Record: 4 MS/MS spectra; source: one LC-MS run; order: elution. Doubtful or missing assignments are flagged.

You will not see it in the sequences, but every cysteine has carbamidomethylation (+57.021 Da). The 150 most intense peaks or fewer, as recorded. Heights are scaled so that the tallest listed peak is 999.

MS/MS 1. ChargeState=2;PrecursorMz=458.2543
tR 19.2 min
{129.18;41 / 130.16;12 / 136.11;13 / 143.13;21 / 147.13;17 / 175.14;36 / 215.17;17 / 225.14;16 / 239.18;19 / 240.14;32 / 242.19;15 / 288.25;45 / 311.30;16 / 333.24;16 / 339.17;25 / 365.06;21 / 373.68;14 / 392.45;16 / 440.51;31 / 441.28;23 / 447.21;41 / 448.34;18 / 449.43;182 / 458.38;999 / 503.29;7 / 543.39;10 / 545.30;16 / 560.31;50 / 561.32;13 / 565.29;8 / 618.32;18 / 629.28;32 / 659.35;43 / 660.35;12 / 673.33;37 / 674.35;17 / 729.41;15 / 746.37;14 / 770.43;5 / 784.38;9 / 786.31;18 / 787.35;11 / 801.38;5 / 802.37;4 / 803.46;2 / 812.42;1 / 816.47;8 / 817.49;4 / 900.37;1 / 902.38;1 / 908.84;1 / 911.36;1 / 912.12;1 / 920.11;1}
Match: QQVLNTGR (98%)
Theoretical neutral mass: 914.4934 Da
Explained intensity: 24%
Neutral mass: 914.494 Da
What each peak is:
449.43  parent-H2O(2+)
560.31  y5
659.35  y6
447.21  y4
175.14  y1
240.14  b2-NH3
339.17  b3-NH3
239.18  b2-H2O
333.24  y3
561.32  y5 isotope
660.35  y6 isotope
543.39  y5-NH3
565.29  b5-H2O
770.43  y7-NH3

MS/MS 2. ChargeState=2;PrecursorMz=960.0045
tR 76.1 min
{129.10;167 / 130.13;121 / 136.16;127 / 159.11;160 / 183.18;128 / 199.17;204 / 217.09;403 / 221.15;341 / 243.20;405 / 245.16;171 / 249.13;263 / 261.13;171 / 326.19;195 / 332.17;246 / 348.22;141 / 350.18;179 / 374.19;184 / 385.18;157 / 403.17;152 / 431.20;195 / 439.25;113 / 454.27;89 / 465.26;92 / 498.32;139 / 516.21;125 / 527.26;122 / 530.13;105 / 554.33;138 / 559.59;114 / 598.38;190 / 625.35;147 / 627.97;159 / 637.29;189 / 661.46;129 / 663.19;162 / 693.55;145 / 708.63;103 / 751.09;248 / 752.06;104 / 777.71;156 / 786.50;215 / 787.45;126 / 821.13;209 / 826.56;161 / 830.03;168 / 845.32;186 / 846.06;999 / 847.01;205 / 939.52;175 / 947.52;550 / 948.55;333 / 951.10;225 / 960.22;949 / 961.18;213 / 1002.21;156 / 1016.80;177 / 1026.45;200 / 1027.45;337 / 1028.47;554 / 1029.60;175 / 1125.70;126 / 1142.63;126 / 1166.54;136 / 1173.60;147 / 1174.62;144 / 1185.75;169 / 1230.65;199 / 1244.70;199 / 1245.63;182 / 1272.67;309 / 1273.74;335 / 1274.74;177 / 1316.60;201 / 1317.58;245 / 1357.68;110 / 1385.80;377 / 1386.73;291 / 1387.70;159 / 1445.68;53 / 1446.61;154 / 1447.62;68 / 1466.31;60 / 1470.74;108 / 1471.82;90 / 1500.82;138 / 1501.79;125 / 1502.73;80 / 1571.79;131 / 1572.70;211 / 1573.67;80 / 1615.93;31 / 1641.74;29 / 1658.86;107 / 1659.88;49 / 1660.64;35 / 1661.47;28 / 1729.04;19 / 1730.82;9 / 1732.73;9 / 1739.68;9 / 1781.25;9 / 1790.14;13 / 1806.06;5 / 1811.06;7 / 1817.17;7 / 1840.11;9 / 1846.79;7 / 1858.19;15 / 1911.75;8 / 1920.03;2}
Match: none found
Neutral mass: 1917.994 Da

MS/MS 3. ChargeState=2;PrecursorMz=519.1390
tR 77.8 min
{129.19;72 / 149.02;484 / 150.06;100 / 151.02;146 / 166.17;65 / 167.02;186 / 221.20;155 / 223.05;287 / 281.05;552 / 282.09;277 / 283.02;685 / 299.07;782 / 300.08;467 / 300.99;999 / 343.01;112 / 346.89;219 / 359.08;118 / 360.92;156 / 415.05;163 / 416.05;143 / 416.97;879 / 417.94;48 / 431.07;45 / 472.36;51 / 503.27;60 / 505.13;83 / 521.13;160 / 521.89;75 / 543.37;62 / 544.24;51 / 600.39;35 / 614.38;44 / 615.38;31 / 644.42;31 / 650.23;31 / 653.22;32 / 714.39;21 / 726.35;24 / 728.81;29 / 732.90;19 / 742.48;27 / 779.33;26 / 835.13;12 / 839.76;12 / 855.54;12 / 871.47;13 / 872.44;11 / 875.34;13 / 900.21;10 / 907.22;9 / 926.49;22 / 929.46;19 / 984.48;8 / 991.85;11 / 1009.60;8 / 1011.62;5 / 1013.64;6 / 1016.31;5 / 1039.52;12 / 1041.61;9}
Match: unassigned
Neutral mass: 1036.263 Da

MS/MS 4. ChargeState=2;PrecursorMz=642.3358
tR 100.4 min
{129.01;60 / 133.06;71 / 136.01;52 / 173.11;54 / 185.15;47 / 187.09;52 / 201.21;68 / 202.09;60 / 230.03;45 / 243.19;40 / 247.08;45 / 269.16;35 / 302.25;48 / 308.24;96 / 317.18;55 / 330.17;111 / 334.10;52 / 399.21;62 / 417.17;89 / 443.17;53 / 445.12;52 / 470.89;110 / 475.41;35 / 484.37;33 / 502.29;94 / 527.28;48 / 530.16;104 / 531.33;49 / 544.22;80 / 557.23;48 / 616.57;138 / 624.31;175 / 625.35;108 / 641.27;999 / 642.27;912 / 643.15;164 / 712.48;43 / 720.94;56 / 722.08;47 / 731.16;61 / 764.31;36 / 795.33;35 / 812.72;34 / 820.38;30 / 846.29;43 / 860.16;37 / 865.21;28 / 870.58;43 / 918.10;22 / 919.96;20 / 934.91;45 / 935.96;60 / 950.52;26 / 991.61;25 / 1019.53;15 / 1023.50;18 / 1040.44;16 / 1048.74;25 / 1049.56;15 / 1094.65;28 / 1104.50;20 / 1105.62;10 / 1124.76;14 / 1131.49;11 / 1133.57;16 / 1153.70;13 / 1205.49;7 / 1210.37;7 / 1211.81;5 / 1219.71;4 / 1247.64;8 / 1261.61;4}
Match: unassigned
Neutral mass: 1282.657 Da

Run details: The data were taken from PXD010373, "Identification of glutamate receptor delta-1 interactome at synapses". This one is from Mus musculus. The study maps proteins that bind the glutamate receptor delta-1 (GluD1) at developing synapses, to explain how it organises inhibitory synapses. GluD1 was immunoprecipitated from synaptic membrane fractions of postnatal day 15 mouse brains in three independent replicates, each compared with a control pull-down using total rabbit IgG. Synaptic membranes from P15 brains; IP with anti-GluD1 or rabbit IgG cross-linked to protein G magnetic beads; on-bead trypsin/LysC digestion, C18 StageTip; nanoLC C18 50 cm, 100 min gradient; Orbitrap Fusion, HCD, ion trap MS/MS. The sample: strain: Swiss; material: brain synaptic membrane fraction; time: postnatal day 15; extract: immunoprecipitation, on-bead tryptic digest. Proteolysis was carried out with trypsin. For these measurements the instrument was Orbitrap Fusion Lumos and fragmentation was done by HCD. MS2 resolution: low (0.5 m/z tolerance).